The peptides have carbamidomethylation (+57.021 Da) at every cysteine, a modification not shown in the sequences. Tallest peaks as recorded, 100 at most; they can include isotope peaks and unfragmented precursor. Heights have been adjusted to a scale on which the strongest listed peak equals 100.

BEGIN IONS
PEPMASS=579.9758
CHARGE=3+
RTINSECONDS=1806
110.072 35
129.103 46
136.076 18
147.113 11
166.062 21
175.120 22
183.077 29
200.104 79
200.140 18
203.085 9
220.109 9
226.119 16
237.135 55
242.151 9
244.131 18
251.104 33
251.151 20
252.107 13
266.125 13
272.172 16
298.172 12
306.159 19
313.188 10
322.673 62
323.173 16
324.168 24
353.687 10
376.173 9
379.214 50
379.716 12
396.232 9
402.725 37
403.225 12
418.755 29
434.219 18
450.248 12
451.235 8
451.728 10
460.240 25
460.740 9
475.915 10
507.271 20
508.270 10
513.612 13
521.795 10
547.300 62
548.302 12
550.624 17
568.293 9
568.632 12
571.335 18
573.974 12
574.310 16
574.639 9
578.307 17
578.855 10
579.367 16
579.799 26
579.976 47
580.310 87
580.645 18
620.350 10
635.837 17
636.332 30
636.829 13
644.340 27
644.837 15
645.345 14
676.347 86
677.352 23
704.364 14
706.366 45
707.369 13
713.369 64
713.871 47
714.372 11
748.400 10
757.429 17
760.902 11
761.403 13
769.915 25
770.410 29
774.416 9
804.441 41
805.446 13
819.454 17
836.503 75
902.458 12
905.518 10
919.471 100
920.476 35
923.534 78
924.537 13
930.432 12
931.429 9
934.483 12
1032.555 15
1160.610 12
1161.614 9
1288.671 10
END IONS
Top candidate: AQIHQQIDKELQMR [99%]
PTMs: none | Calculated mass: 1736.8992 Da | Precursor error: +3.7 ppm | Protein: Rhophilin-1 (RHPN1, Q8TCX5) | Order taken from the database: A1-Q2
Identified fragments: 110.072 is imm(H); 175.120 is y1; 183.077 is b2-NH3; 200.104 is b2; 242.151 is internal QI; 244.131 is internal DK; 251.151 is internal IH; 266.125 is internal HQ; 306.159 is y2; 313.188 is b3; 353.687 is b6²⁺; 402.725 is y6²⁺; 403.225 is y6²⁺ 13C; 434.219 is y3; 450.248 is b4; 451.235 is y7-H2O²⁺; 451.728 is y7-NH3²⁺; 460.240 is y7²⁺; 460.740 is y7²⁺ 13C; 475.915 is y11³⁺; 507.271 is internal QIHQ; 508.270 is internal QIHQ 13C; 513.612 is y12³⁺; 547.300 is y4; 548.302 is y4 13C; 573.974 is prec-H2O³⁺; 574.310 is prec-H2O³⁺ 13C; 574.639 is prec-H2O³⁺ 13C2; 578.307 is b5; 579.976 is prec³⁺; 580.310 is prec³⁺ 13C; 580.645 is prec³⁺ 13C2; 635.837 is y10-H2O²⁺; 636.332 is y10-NH3²⁺; 636.829 is y10-NH3²⁺ 13C; 644.340 is b11-NH3²⁺; 644.837 is b11-NH3²⁺ 13C; 676.347 is y5; 677.352 is y5 13C; 704.364 is y11-H2O²⁺; 706.366 is b6; 707.369 is b6 13C; 713.369 is y11²⁺; 713.871 is y11²⁺ 13C; 714.372 is y11²⁺ 13C2; 760.902 is y12-H2O²⁺; 761.403 is y12-NH3²⁺; 769.915 is y12²⁺; 770.410 is y12²⁺ 13C; 804.441 is y6; 805.446 is y6 13C; 819.454 is b7; 919.471 is y7; 920.476 is y7 13C; 934.483 is b8; 1032.555 is y8; 1160.610 is y9; 1161.614 is y9 13C; 1288.671 is y10

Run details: The origin of the sample is Homo sapiens. Proteins were proteolysed with trypsin. These are HCD spectra.